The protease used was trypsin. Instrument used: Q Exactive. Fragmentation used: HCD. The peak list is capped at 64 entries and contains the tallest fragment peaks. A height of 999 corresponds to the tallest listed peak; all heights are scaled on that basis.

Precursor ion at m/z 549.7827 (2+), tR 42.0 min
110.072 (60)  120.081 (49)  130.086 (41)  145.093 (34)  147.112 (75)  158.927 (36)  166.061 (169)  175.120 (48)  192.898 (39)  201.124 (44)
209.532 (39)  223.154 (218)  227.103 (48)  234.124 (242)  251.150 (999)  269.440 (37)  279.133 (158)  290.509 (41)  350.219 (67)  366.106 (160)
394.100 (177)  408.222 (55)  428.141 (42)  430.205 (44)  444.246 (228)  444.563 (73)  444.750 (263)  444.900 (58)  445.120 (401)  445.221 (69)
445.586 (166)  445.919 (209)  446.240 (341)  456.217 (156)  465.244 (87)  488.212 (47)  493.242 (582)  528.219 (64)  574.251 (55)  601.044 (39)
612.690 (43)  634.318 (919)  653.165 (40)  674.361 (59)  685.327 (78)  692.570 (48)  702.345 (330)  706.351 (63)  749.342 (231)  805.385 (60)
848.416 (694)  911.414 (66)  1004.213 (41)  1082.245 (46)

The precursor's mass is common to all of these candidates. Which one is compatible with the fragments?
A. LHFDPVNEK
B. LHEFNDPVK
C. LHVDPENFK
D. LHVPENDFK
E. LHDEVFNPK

It's C: LHVDPENFK. Number of matched b and y ions: 4 for A, 4 for B, 10 for C, 7 for D and 4 for E.

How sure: 99%
Annotated peaks:
147.112: y1
408.222: y3
634.318: y5
749.342: y6
848.416: y7
493.242: y8^2
251.150: b2
350.219: b3
465.244: b4
805.385: b7
130.086: y1-NH3
223.154: a2
227.103: int(PE)
488.212: int(PENF)
110.072: immonium H
120.081: immonium F